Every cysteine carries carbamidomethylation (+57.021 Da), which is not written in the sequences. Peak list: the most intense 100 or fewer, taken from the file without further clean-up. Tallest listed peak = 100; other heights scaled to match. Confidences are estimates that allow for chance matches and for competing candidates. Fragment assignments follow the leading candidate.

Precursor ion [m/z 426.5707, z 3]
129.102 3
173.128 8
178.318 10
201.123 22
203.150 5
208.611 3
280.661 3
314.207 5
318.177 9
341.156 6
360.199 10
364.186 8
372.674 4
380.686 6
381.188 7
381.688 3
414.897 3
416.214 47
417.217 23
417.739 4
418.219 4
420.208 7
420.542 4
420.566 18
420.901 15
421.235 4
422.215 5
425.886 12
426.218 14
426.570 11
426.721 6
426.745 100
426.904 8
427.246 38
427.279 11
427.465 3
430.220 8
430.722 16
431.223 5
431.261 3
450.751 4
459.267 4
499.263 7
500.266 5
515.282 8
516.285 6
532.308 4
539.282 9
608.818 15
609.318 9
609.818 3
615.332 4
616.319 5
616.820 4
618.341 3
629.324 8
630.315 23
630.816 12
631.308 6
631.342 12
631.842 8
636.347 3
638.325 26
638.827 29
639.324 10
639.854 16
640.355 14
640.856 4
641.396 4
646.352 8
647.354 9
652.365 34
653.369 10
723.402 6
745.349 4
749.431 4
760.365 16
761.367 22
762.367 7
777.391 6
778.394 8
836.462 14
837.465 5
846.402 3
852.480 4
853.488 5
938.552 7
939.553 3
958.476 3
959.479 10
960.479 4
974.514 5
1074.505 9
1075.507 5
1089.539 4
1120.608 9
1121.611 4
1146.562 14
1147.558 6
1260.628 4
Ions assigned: 360.199: y3; 459.267: y4; 280.661: y5^2; 938.552: z9; 647.354: b6; 341.156: c3; 836.462: c8; 1120.608: c11; 450.751: b9-18^2; 420.566: prec-18^3; 426.570: prec^3; 420.901: prec-18^3 M+1; 421.235: prec-18^3 M+2; 426.904: prec^3 M+1; 837.465: c8 M+1; 939.553: z9 M+1; 1121.611: c11 M+1
Shortlist:
* EGHIPLATVGQR (prob. 0.99)
Molecular formula: C55H92N18O17
Calculated monoisotopic mass: 1276.6888 Da
Mass error: +1.2 ppm
Share of listed intensity explained: 13%
Bond coverage: 6 of 11
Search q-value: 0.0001
Further peaks fit a co-eluting peptide: KGDLTNMVPDGK, 3+, precursor 425.55. Ions: 416.214: y4; 515.282: b5; 629.324: b6; 760.365: b7

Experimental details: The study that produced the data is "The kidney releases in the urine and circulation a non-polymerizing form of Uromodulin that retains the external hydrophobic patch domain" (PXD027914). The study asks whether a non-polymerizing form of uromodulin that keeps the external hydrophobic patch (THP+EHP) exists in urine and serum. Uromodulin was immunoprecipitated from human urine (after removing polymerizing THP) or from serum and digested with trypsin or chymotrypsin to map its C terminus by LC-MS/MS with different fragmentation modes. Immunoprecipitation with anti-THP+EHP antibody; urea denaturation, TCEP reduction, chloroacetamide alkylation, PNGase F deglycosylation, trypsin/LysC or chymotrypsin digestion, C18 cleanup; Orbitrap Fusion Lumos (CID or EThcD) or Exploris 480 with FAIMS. The sample: organism: Homo sapiens; method: Orbitrap Fusion Lumos, trypsin digest, EThcD. Protein digestion was performed with trypsin. Precursors were fragmented using EThcD.